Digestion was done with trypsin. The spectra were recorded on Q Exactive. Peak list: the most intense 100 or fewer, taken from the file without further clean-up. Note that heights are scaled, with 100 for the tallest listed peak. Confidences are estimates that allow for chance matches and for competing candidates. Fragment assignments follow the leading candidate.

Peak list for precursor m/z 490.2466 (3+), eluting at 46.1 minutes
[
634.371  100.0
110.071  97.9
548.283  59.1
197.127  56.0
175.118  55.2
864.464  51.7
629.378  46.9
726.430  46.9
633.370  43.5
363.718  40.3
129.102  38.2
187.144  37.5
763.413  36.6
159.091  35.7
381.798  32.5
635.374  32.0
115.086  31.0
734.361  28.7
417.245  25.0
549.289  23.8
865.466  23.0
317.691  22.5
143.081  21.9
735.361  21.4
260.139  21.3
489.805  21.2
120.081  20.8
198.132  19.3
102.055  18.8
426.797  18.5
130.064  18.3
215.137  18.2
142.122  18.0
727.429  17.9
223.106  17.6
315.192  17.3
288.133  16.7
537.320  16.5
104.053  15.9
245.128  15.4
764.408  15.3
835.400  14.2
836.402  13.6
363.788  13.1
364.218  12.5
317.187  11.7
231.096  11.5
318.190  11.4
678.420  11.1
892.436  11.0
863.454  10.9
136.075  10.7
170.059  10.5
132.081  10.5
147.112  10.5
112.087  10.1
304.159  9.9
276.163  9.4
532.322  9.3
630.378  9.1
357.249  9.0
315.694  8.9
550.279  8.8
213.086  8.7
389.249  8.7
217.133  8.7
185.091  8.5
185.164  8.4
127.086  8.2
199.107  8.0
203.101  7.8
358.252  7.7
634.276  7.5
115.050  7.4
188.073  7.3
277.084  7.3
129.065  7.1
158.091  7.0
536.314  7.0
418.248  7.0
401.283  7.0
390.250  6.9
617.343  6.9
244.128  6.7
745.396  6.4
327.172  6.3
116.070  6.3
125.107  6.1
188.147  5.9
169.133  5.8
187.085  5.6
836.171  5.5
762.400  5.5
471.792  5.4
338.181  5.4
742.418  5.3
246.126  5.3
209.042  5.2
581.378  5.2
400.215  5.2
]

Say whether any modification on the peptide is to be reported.
Yes, it has oxidation on M1.

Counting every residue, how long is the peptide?
It contains 12 residues.

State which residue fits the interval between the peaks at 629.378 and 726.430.
Measured gap 97.052 versus residue mass 97.053: a match to proline (P).

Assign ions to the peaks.
110.071 = imm H; 175.118 = y1; 629.378 = y5; 726.430 = y6; 363.718 = y6^2; 102.055 = imm E; 727.429 = y6+i; 315.192 = y5^2; 104.053 = imm M; 364.218 = y6^2+i; 112.087 = imm R-NH3; 532.322 = y4; 630.378 = y5+i; 315.694 = y5^2+i; 213.086 = b2-CH4SO; 277.084 = b2; 158.091 = y1-NH3; 401.283 = y3; 338.181 = internal SIH

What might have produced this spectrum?
M[+15.9949]EESIHPPMIIR (99%)
Probable co-eluting peptide: ITEPFLTR, 2+, precursor 488.77. Ions: 215.137 = b2; 276.163 = y2; 389.249 = y3; 536.314 = y4; 633.370 = y5; 863.454 = y7